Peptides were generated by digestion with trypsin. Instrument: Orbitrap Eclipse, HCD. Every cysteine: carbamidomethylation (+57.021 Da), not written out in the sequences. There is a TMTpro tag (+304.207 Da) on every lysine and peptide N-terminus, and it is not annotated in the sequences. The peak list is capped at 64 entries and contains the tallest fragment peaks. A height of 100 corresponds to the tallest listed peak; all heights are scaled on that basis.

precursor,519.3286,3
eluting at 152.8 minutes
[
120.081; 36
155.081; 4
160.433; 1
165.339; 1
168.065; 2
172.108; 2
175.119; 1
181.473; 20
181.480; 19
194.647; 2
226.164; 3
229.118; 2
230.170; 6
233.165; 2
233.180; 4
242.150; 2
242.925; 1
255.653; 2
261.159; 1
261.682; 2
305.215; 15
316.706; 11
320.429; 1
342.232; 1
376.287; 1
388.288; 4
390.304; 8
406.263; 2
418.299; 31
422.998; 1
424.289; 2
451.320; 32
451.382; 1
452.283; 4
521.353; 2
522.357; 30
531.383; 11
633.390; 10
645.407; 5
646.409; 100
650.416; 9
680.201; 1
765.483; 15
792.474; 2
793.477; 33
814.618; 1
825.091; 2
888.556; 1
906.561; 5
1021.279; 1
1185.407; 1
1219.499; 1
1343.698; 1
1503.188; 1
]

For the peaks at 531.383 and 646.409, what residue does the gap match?
The distance between the peaks is 115.026, which fits the residue mass of aspartate (D), 115.027.

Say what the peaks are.
* 451.320 = y(1)+ +K
* 226.164 = y(1)++
* 522.357 = y(2)+ +A
* 261.682 = y(2)++
* 650.416 = y(3)+ +Q
* 418.299 = b(1)+ +L
* 531.383 = b(2)+ +I
* 646.409 = b(3)+ +D
* 793.477 = b(4)+ +F
* 906.561 = b(5)+ +L
* 633.390 = y(3)-NH3+
* 888.556 = b(5)-H2O+
* 390.304 = a(1)+
* 765.483 = a(4)+
* 229.118 = int. ID
* 233.165 = int. FL-CO
* 242.150 = int. LQ
* 261.159 = int. FL
* 120.081 = Imm-F
* 305.215 = whole tag

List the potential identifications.
LIDFLQAK 99%

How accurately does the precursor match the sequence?
Expected m/z 519.3283; deviation +0.6 ppm.

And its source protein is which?
Citron Rho-interacting kinase (CIT, O14578, Homo sapiens), residues 1222 to 1229; the same sequence is also encoded elsewhere (other genes: 1).

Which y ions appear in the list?
y1, y2 and y3.